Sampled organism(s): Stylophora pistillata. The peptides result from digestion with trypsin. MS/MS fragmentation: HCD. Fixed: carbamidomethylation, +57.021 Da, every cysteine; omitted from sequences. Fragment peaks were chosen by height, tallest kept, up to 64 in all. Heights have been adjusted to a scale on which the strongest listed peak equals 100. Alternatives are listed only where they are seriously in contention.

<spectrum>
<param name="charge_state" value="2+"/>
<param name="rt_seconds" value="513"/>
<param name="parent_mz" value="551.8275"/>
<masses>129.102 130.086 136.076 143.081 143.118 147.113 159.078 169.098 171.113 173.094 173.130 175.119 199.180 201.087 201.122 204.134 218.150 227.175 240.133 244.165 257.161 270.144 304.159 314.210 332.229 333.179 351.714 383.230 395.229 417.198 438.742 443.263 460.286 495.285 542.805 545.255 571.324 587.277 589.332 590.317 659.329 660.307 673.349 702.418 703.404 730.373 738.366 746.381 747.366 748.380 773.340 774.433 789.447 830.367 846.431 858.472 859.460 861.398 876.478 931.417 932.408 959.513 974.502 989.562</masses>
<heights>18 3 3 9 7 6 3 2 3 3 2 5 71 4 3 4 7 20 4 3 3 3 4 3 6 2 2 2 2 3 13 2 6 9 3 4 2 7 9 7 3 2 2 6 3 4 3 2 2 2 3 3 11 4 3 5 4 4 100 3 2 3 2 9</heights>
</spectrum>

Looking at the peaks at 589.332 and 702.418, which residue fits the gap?
The spacing comes out at 113.086. That corresponds to leucine or isoleucine (L/I), residue mass 113.084.

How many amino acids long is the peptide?
Peptide length = 10 residues.

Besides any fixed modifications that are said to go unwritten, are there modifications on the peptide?
None.

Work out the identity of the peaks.
y1 +K 147.113, y2 +G 204.134, y3 +K 332.229, y4 +Q 460.286, y5 +E 589.332, y6 +L 702.418, y6^2 351.714, y7 +S 789.447, y7^2 395.229, y8 +S 876.478, y8^2 438.742, y9 +I 989.562, y9^2 495.285, b2 +II 227.175, b3 +S 314.210, y1-H2O 129.102, y1-NH3 130.086, y4-NH3 443.263, y5-H2O 571.324, y8-H2O 858.472, y8-NH3 859.460, b4-H2O 383.230, a2 199.180, int IS-CO 173.130, int IS 201.122, int QK 257.161, int SSLE 417.198

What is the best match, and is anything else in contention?
IISSLEQKGK (99%)

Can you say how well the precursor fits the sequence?
m/z (calc) = 551.8270; error = +1.0 ppm.